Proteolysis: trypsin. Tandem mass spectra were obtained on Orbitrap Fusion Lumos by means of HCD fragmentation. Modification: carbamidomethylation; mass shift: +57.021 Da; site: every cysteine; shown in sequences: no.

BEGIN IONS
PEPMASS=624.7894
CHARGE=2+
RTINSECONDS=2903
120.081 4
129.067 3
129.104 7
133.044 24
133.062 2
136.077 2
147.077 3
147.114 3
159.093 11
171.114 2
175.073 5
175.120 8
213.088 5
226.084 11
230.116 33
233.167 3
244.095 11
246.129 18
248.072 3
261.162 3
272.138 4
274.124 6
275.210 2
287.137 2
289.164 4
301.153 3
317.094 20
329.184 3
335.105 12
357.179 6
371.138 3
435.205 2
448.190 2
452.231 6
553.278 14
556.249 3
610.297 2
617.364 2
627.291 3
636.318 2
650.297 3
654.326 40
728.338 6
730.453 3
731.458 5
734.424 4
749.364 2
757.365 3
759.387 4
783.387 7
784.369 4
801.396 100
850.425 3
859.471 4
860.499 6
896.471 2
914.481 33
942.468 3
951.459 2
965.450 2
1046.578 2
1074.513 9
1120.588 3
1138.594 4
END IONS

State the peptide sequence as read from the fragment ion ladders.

For precursor m/z 624.7894 and charge 2+: neutral mass 1247.564 Da.

Stepping through the y ions from the C-terminus, beginning from water plus a proton (19.018):
y1 175.120: +156.102 = R
y2 289.164: +114.044 = N
y3 452.231: +163.067 = Y
y4 553.278: +101.047 = T
y5 654.326: +101.048 = T
y6 801.396: +147.070 = F
y7 914.481: +113.085 = L/I
y8 1074.513: +160.032 = C(+57.02)
MH+ exceeds the last y ion by 174.06, corresponding to tentatively S + S

b series, N-terminal residue first, counted from a proton (1.007):
b2 175.073: +174.066 = tentatively S + S
b3 335.105: +160.032 = C(+57.02)
b4 448.190: +113.085 = L/I

Partial sequence: [174.066]CLFTTYNR. Read L as L or I.

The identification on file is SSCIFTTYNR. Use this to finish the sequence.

174.066: SS, 174.064 by calculation
Calculated mass 1247.560 Da; observed 1247.564 Da.

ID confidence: fairly high, 90%
Ion assignments: immonium F 120.081, immonium C(cam) 133.044, immonium Y 136.077, a2 147.077, b2 175.073, y1 175.120, int(IF-CO) 233.167, int(CI-CO) 246.129, int(SC) 248.072, int(IF) 261.162, y2-NH3 272.138, int(CI) 274.124, y2 289.164, b3-H2O 317.094, b3 335.105, y3-NH3 435.205, b4 448.190, y3 452.231, y4 553.278, y5-H2O 636.318, y5 654.326, y6-H2O 783.387, y6-NH3 784.369, y6 801.396, y7-H2O 896.471, y7 914.481, y8 1074.513